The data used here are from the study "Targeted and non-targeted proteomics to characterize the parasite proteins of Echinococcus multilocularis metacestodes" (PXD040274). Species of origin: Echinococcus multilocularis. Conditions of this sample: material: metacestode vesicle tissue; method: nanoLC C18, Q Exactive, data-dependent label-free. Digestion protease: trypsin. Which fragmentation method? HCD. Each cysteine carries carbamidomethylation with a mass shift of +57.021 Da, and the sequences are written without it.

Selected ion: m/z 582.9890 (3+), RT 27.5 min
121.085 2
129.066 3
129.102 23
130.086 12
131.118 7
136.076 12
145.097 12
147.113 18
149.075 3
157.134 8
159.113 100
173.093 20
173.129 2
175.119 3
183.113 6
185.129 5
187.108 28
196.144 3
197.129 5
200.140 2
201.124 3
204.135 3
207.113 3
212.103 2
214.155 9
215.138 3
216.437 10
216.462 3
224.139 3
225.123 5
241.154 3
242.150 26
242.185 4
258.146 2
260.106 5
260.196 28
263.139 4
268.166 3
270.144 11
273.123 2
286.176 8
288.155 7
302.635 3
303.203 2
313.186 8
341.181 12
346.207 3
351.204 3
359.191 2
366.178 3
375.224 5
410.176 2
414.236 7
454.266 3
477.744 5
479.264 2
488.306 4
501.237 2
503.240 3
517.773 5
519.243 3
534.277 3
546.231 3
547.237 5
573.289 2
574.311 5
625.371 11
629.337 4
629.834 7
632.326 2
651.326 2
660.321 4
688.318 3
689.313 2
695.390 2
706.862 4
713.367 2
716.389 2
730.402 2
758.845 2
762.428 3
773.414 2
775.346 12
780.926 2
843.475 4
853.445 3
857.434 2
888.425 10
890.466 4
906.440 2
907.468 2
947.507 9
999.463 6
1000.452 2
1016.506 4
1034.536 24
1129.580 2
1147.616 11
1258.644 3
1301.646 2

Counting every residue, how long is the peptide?
Number of residues: 17.

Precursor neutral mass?
1745.945 Da, the result of (m/z minus 1.00728) times 3.

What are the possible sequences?
SVTALQISGGAHHLDLK
Assignment confidence: high
Other candidates: n/a

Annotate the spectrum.
int GA = 129.066, y1-H2O = 129.102, y1-NH3 = 130.086, int TA-CO = 145.097, y1 = 147.113, int AL-CO = 157.134, a2 = 159.113, int TA = 173.093, int VT-CO = 173.129, int VT-H2O = 183.113, int AL = 185.129, b2 = 187.108, int VT = 201.124, int LQ-CO = 214.155, int LQ = 242.150, y2-H2O = 242.185, int ISG = 258.146, y2 = 260.196, int TAL-H2O = 268.166, b3-H2O = 270.144, int TAL = 286.176, b3 = 288.155, y5(2+) = 313.186, b4-H2O = 341.181, b4 = 359.191, int HLD = 366.178, y3 = 375.224, int TALQ = 414.236, b5-H2O = 454.266, int HLDL = 479.264, y4 = 488.306, y10(2+) = 517.773, y11(2+) = 574.311, y5 = 625.371, y12-H2O(2+) = 629.337, y12-NH3(2+) = 629.834, y14(2+) = 730.402, y6 = 762.428, y15(2+) = 780.926, y9 = 947.507, y10 = 1034.536, y11 = 1147.616, y12-NH3 = 1258.644

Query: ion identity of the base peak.
The peak at m/z 159.113 comes from a2, that is, the first 2 residues (SV), charge 1+, minus CO.